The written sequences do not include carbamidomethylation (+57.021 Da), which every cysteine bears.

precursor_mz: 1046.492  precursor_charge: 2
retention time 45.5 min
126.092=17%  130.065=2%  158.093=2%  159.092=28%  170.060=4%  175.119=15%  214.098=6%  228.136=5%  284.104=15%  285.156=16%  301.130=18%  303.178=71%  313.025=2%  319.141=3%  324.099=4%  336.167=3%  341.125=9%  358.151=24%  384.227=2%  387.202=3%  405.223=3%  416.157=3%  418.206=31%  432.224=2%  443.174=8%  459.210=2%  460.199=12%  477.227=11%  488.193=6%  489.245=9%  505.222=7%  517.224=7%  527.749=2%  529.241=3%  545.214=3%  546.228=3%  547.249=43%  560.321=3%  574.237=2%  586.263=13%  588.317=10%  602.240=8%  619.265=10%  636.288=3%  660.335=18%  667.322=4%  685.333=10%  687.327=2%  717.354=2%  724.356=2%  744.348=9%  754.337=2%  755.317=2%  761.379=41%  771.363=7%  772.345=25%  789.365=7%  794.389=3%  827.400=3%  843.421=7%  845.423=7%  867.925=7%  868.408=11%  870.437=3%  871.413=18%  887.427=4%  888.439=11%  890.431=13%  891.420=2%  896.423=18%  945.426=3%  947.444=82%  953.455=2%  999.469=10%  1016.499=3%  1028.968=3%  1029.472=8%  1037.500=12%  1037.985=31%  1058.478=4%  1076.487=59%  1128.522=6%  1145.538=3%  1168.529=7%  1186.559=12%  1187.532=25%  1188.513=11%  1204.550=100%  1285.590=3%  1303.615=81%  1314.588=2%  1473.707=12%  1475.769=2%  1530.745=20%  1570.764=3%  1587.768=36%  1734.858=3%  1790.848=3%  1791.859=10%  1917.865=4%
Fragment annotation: y1 +R 175.12 | y3 +GA 303.18 | y4 +D 418.21 | y5 +E 547.25 | y6 +I 660.34 | y7 +T 761.38 | y8 +E 890.43 | y9 +G 947.44 | y10 +E 1076.49 | y11 +Q 1204.55 | y12 +V 1303.62 | y14 +GK(+42.01) 1530.75 | y15 +G 1587.77 | y15(2+) 794.39 | y16(2+) +F 867.93 | y17 +G 1791.86 | y17(2+) 896.42 | y18(2+) +N 953.46 | b2 +WN 301.13 | b3 +G 358.15 | b4 +F 505.22 | b6 +GG 619.27 | b7 +K(+42.01) 789.37 | b8 +V 888.44 | b9 +Q 1016.50 | b10 +E 1145.54 | b18 1917.87 | y1-NH3 158.09 | y5-H2O 529.24 | y7-NH3 744.35 | y10-H2O 1058.48 | y11-NH3 1187.53 | y17-H2O(2+) 887.43 | b2-NH3 284.10 | b3-NH3 341.13 | b4-NH3 488.19 | b5-NH3 545.21 | b6-NH3 602.24 | b7-H2O 771.36 | b7-NH3 772.35 | b8-H2O 870.44 | b8-NH3 871.41 | b9-NH3 999.47 | b10-NH3 1128.52 | b12-NH3 1314.59 | a4 477.23 | p-NH3(2+) 1037.99 | int. GK(+42.01) 228.14 | int. GGK(+42.01) 285.16 | int. NGF 319.14 | int. GGK(+42.01)V 384.23 | int. FGGK(+42.01) 432.22 | int. TIED 459.21 | Imm-K(ac)-NH3 126.09 | Imm-W 159.09
Putative peptide: WNGFGGK(+42.01)VQEGETIEDGAR 99%
Mods: acetylation on K7
Chemical formula: C90H134N26O32
Matched intensity: 81%
Organism: Homo sapiens
Neutral mass: 2090.969 Da
Order not shown by the fragments: G17-A18

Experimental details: The analysed material came from Homo sapiens. The proteins were cleaved with trypsin. Spectra were acquired by HCD fragmentation.